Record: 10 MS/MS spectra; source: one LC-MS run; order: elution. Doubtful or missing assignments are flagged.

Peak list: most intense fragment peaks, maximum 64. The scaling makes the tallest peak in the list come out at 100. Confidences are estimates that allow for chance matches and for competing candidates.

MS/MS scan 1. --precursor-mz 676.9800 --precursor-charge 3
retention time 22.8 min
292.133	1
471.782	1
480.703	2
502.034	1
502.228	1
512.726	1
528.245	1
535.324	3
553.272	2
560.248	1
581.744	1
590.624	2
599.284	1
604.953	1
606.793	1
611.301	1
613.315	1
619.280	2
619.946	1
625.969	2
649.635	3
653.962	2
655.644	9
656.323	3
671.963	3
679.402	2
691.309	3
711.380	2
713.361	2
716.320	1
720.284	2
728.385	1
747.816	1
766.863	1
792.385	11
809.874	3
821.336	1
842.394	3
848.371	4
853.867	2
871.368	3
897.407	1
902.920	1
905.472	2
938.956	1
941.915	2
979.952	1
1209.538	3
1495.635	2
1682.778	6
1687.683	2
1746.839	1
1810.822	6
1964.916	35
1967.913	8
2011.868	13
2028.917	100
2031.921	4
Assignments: {"y6": 792.385, "y7 +L": 905.472, "y9++ +M(diox)E": 599.284, "b10++": 619.280, "b12++ +QE": 747.816, "b13++ +M(ox)": 821.336, "b15++ +QL": 941.915, "precursor-CH4SO+++": 655.644, "precursor": 2028.917}
Proposed sequence: AMKDEEKM(diox)ELQEM(ox)QLK
Chance of being right: 0.15
Competing matches: AMKDEEKM(diox)EIQEM(ox)QLK (0.15); something unlisted (0.70)
The sequence fits with Ile and with Leu.

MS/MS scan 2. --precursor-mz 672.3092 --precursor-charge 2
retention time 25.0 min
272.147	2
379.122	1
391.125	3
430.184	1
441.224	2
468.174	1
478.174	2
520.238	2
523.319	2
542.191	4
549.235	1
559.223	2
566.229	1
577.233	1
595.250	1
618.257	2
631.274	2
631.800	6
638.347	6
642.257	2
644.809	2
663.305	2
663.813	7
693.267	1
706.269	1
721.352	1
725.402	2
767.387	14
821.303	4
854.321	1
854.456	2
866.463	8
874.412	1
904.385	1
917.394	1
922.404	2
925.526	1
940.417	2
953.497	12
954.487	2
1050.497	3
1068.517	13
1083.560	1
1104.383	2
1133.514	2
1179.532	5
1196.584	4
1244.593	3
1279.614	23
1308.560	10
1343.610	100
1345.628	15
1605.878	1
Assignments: {"y4": 523.319, "y5 +D": 638.347, "y6 +E": 767.387, "y7 +V": 866.463, "y8 +S": 953.497, "y9 +D": 1068.517, "y10 +Q": 1196.584, "b3 +M(ox)QD": 391.125, "b5 +SV": 577.233, "b6 +E": 706.269, "b7 +D": 821.303, "y9-H2O": 1050.497, "y10-NH3": 1179.532, "b5-H2O": 559.223, "b10-CH4SO": 1133.514, "a5": 549.235, "precursor-H2O++": 663.305, "precursor": 1343.610, "internal-EDFK": 520.238}
Proposed sequence: M(ox)QDSVEDFKTK
Chance of being right: 0.99
Organism: Homo sapiens

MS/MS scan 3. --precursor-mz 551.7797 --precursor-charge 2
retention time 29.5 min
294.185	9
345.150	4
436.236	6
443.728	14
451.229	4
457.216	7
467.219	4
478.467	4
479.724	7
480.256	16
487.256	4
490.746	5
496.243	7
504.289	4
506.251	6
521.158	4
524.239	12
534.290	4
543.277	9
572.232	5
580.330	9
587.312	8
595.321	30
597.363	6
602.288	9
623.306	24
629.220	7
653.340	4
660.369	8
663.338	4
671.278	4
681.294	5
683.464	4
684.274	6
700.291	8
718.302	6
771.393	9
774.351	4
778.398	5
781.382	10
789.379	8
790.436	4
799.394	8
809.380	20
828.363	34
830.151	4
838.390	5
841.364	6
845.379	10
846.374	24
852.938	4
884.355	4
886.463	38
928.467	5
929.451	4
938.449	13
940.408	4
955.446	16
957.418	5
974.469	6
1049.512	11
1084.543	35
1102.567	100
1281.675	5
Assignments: {"y2 +FK": 294.185, "y3 +W": 480.256, "y5 +D(al)V": 718.302, "y7 +GA": 846.374, "y8 +K": 974.469, "b5": 524.239, "b6 +V": 623.306, "b7 +W": 809.380, "y5-H2O": 700.291, "y7-H2O": 828.363, "b8-H2O": 938.449, "a5": 496.243, "precursor-NH3++": 543.277}
Proposed sequence: KKGADVWFK with an aluminium ion in place of three protons (+23.958 Da) (unlocalised)
Chance of being right: 0.90
Organism: Homo sapiens

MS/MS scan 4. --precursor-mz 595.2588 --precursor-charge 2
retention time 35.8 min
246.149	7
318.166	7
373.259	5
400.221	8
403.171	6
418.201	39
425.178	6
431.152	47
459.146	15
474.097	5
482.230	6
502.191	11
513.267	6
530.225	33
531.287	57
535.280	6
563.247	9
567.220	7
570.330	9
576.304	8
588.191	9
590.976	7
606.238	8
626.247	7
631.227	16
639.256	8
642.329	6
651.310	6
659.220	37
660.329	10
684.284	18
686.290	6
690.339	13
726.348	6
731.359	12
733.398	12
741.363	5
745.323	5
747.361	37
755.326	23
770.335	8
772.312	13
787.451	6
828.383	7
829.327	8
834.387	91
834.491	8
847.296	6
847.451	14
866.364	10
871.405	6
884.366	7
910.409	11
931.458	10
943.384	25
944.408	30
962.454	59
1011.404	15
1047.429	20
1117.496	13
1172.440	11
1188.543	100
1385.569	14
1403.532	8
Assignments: {"y4": 418.201, "y5 +L": 531.287, "y6 +E": 660.329, "y7 +A": 731.359, "y8 +E(al)": 884.366, "y9 +Y": 1047.429, "b4": 459.146, "b6 +AE": 659.220, "b7 +L": 772.312, "b8 +G": 829.327, "y6-H2O": 642.329, "y8-H2O": 866.364, "a4": 431.152, "a6": 631.227}
Proposed sequence: AAYEAELGDAR with an aluminium ion in place of three protons (+23.958 Da) (unlocalised)
Chance of being right: 0.90
Organism: Homo sapiens

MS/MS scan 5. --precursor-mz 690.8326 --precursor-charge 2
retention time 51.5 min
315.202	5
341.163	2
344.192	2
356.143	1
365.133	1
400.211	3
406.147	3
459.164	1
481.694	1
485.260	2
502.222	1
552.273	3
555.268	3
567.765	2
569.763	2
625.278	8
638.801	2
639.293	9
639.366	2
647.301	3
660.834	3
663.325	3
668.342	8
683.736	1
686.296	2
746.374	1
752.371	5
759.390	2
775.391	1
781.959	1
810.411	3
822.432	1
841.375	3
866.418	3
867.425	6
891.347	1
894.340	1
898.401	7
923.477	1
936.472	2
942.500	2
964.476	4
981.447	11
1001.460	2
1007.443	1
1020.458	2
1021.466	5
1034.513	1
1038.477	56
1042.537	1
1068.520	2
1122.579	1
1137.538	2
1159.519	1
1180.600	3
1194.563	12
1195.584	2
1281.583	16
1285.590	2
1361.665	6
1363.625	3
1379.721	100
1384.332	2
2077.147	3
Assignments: {"y4": 552.273, "y5 +S": 639.293, "y6 +I": 752.371, "y7 +N": 866.418, "y8 +N(deam)": 981.447, "y9 +G": 1038.477, "y10 +V": 1137.538, "y11 +G": 1194.563, "y12 +S": 1281.583, "b5": 400.211, "y9-H2O": 1020.458, "y9-NH3": 1021.466}
Proposed sequence: VSGVGN(deam)NISFEEK
Chance of being right: 0.95
Competing matches: VSGVGNN(deam)ISFEEK (0.05)
The fragments leave the site open.
Organism: Homo sapiens

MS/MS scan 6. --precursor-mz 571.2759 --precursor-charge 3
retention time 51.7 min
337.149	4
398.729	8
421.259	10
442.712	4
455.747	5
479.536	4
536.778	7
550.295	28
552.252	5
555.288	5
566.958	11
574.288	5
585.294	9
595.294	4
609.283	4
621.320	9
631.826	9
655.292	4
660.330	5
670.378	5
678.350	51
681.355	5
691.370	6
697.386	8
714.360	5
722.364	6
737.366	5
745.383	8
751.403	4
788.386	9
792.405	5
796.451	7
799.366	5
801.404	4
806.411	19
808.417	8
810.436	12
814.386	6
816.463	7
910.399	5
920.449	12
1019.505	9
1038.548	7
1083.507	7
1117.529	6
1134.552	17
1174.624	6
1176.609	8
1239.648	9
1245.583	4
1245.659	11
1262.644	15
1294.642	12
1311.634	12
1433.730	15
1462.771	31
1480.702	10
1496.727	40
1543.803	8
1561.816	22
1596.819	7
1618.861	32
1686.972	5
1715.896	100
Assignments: none
Proposed sequence: not identified

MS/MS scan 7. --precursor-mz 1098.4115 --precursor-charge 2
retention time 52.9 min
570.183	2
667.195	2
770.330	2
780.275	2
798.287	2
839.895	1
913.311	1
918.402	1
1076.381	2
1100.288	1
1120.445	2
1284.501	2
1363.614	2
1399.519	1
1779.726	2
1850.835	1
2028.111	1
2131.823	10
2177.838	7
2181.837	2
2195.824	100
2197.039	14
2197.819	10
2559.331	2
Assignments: {"y10": 1120.445, "b5": 570.183, "b7 +DL": 798.287, "b8 +D": 913.311, "b9 +Y": 1076.381, "b6-H2O": 667.195, "b7-H2O": 780.275}
Proposed sequence: SM(ox)GYDDLDYGM(diox)MSDYGTAR
Chance of being right: 0.20
Competing matches: SM(ox)GYDDLDYGMM(diox)SDYGTAR (0.20); something unlisted (0.60)
The fragments leave the site open.

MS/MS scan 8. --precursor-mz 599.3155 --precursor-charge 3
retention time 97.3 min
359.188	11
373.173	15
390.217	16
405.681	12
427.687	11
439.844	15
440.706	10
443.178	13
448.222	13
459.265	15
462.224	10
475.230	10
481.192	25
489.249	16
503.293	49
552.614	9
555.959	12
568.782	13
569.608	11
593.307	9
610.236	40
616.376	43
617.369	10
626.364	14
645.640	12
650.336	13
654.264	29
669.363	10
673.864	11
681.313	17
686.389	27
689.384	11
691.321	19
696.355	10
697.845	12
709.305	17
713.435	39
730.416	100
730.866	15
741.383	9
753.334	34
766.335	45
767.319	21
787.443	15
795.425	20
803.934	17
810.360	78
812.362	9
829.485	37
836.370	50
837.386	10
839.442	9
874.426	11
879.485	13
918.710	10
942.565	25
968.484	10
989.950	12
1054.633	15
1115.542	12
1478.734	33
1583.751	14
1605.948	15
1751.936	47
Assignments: {"y4": 503.293, "y5 +I": 616.376, "y6 +N": 730.416, "y7 +V": 829.485, "y8 +I": 942.565, "b6": 654.264, "b7 +V": 753.334, "b8++ +T": 427.687, "y15-NH3++": 839.442, "b8-H2O": 836.370, "b9-H2O++": 475.230, "precursor-H2O+++": 593.307}
Proposed sequence: TKGVDEVTIVNILTNR with an aluminium ion in place of three protons (+23.958 Da) (unlocalised)
Chance of being right: 0.90
Organism: Homo sapiens

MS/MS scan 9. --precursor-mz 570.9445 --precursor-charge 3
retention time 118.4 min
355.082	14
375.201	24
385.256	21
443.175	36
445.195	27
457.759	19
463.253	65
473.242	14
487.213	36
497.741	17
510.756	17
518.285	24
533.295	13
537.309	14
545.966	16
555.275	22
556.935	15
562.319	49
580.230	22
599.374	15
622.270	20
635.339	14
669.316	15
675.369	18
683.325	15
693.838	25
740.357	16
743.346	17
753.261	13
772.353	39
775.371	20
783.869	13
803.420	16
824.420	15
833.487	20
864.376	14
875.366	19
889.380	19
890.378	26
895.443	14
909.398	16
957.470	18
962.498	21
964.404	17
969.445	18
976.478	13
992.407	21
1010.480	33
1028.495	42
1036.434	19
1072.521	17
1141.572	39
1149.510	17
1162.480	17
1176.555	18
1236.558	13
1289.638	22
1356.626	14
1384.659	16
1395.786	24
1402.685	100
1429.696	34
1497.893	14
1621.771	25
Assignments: {"y4": 463.253, "y5 +V": 562.319, "y9": 1072.521, "b7": 889.380, "b8 +F": 1036.434, "b9 +L": 1149.510, "y8-H2O": 957.470, "y12-NH3": 1429.696}
Proposed sequence: TYNFLPEFLVSTQK with an aluminium ion in place of three protons (+23.958 Da) (unlocalised)
Chance of being right: 0.40
Competing matches: something unlisted (0.60)

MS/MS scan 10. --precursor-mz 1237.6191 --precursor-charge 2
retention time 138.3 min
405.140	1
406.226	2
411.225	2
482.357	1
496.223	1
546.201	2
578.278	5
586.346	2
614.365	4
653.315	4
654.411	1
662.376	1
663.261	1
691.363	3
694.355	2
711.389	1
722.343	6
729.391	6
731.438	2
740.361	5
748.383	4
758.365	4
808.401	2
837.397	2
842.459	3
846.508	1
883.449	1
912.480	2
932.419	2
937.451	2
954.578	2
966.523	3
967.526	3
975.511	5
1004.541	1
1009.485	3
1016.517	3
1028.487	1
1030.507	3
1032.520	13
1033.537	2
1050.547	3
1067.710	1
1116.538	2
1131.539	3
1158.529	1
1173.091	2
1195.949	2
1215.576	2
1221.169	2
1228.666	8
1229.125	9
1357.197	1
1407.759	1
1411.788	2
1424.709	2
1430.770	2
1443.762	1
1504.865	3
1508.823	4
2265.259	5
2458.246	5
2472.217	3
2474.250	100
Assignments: {"y4": 406.226, "y6 +GN(deam)": 578.278, "y7 +I": 691.363, "y8 +G": 748.383, "y10 +NL": 975.511, "y11 +G": 1032.520, "b7": 758.365, "b9 +SS": 932.419, "b11 +LA": 1116.538, "b14-H2O": 1424.709, "precursor-NH3++": 1229.125, "precursor": 2474.250}
Proposed sequence: LVSDDLDSSLANLVGNLGIGN(deam)GTTK
Chance of being right: 0.85
Competing matches: something unlisted (0.15)
Organism: Homo sapiens

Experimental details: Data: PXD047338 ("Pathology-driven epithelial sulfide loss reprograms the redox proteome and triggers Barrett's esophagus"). Sample source (organism): Homo sapiens. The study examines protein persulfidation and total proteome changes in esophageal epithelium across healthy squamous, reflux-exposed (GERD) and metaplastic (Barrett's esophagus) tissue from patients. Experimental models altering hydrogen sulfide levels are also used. The sample: material: esophageal biopsy. Digestion of the proteins employed trypsin. Data acquired on timsTOF Pro 2.